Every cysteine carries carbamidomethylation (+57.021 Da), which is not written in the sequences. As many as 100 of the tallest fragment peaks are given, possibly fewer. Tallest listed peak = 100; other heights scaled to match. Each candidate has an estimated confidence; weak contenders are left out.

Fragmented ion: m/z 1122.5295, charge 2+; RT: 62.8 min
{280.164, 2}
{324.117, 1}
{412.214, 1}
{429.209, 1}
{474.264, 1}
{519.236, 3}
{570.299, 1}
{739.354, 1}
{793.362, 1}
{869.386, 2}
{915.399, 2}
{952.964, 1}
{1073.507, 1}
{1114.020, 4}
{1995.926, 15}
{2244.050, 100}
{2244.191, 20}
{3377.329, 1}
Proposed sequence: TFPTVNPSTGDVICHVAEGDK
How sure: weak, 60%
Close rivals: anything else (weak, 40%)
Annotated peaks:
- 519.236: y5
- 915.399: y8
- 1995.926: y19
- 429.209: b4-H2O
- 1114.020: precursor-NH3^2+
- 2244.050: precursor

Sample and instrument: This one is from Bos taurus. Experimental condition: strain: Holstein (donor dams); material: pooled embryos; setting: developed in vivo; time: 8-12 cell stage. Proteins were subjected to digestion with trypsin. Data acquired on timsTOF Pro.